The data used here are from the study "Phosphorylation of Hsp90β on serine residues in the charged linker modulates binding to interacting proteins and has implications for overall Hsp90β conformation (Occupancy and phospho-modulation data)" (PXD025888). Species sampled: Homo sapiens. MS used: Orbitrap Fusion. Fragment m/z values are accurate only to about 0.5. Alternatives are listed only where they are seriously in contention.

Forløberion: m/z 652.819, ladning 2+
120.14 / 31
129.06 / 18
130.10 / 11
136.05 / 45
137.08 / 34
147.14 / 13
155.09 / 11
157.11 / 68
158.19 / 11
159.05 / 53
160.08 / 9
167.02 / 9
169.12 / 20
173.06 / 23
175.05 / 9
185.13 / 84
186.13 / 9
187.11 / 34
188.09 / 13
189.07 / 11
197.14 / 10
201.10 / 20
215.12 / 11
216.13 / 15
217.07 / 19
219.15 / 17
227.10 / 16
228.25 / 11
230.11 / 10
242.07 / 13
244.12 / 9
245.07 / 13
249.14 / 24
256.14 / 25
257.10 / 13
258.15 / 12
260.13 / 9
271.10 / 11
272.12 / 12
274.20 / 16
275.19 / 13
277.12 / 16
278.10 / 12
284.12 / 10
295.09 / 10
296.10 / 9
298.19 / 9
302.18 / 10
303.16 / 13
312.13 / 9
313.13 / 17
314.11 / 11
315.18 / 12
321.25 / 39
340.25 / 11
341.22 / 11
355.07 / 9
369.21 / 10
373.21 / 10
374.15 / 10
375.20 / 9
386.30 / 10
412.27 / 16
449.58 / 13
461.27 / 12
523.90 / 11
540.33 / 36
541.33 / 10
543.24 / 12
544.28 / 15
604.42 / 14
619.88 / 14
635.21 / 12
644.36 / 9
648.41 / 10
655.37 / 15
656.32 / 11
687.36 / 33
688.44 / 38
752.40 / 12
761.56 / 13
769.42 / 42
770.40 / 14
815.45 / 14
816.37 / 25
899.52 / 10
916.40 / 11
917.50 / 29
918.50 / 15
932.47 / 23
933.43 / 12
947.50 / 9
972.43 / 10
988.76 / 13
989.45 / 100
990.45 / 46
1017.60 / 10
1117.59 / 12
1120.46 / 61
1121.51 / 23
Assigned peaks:
| m/z | ion |
|---|---|
| 136.05 | imm. Y |
| 157.11 | a2 |
| 167.02 | b2-H2O or y1-H2O |
| 185.13 | y1 or b2 |
| 298.19 | b3-H2O |
| 313.13 | y2 |
| 373.21 | b4 |
| 412.27 | y3 |
| 540.33 | y4 |
| 541.33 | y4 isotope |
| 655.37 | y5 |
| 752.40 | y6-NH3 |
| 769.42 | y6 |
| 770.40 | y6 isotope |
| 932.47 | y7 |
| 933.43 | y7 isotope |
| 972.43 | y8-NH3 |
| 989.45 | y8 |
| 990.45 | y8 isotope |
| 1120.46 | y9 |
| 1121.51 | y9 isotope |
Putative peptide: ALMGYNDQVQR(+10.01) - firm
Modifications: a heavy SILAC label on R11
Calculated mass: 1303.6218 Da
Protein: Mitofusin-2 (MFN2, O95140)
Position in protein: 565-575
Observed mass: 1303.623 Da